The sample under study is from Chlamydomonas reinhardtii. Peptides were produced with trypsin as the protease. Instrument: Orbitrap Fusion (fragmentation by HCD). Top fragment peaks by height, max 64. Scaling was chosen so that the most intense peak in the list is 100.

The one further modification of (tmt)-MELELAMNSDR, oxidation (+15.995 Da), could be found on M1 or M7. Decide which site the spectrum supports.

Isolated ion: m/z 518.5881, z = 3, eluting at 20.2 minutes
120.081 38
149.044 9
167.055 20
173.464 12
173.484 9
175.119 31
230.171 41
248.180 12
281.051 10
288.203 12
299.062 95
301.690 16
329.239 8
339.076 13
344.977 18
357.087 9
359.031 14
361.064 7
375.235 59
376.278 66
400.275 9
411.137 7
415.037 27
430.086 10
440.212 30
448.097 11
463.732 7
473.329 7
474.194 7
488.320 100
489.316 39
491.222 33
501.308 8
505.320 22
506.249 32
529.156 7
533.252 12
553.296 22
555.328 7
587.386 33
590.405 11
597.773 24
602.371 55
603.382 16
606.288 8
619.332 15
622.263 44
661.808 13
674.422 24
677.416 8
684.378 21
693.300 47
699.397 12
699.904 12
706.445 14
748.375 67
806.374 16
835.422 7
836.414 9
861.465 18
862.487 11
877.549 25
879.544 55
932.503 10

The fragment evidence, y5+ at 622.263, y6+ at 693.300 and b4+ at 748.375, agrees with M1 but not with M7. Site = M1; peptide = (tmt)-M(ox)ELELAMNSDR.

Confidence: almost certain, 99%
Peak identities:
  748.375 b4+
  693.300 y6+
  622.263 y5+
  230.171 tag ion
  491.222 y4+
  506.249 b2+
  175.119 y1+
  684.378 b4-CH4SO+
  861.465 b5+
  619.332 b3+
  932.503 b6+
  474.194 y4-NH3+